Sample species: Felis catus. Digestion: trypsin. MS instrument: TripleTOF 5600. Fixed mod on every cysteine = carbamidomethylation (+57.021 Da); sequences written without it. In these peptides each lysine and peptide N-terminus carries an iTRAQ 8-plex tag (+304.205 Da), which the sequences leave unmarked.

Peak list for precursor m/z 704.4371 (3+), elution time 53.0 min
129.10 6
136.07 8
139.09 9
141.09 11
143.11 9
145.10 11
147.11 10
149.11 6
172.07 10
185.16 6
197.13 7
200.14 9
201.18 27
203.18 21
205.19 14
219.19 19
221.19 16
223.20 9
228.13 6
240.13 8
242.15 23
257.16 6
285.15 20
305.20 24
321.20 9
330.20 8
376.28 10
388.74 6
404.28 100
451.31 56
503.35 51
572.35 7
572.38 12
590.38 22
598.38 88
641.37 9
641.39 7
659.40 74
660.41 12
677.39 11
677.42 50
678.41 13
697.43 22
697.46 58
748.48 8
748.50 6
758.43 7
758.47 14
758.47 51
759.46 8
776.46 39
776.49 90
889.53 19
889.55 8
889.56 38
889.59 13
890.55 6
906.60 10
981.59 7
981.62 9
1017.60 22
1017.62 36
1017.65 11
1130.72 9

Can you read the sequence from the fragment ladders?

Charge 3+ and m/z 704.4371 put the neutral mass of the precursor at 2110.289 Da.

With water plus a proton (19.018) as the starting point, the y ladder from the C-terminus reads:
y1 451.31: +432.29 = K(+304.21)
y2 598.38: +147.07 = F
y3 697.46: +99.08 = V
y ion 981.59: +284.13 = a gap, perhaps F + H
Final y -> MH+: 1129.71 = a stretch that the mass alone does not identify

The b-ion series, read from the N-terminus, with a start of 1.007 (one proton):
b1 404.28: +403.27 = V with the terminal +304.21
b2 503.35: +99.07 = V
b3 590.38: +87.03 = S
b4 677.42: +87.04 = S
b5 776.49: +99.07 = V
b6 889.56: +113.07 = L/I
b7 1017.62: +128.06 = Q
b8 1130.72: +113.10 = L/I

Reading, N- to C-terminus: VVSSVLQL[284.13 Da]VFK (unresolved stretches are given as masses). Mass does not tell L from I, so L stands for either.

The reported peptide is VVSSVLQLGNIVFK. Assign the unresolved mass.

The gap of 284.13 is GNI, calculated 284.148.
Peptide mass: 2110.298 Da (calculated).

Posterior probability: 0.99
Annotation:
172.07  internal-GN
228.13  internal-NI
242.15  internal-LQ
285.15  internal-LGN
376.28  a1
404.28  b1
451.31  y1
503.35  b2
572.38  b3-H2O
590.38  b3
598.38  y2
659.40  b4-H2O
677.42  b4
697.46  y3
758.47  b5-H2O
776.49  b5
889.56  b6
981.59  y6
1017.62  b7
1130.72  b8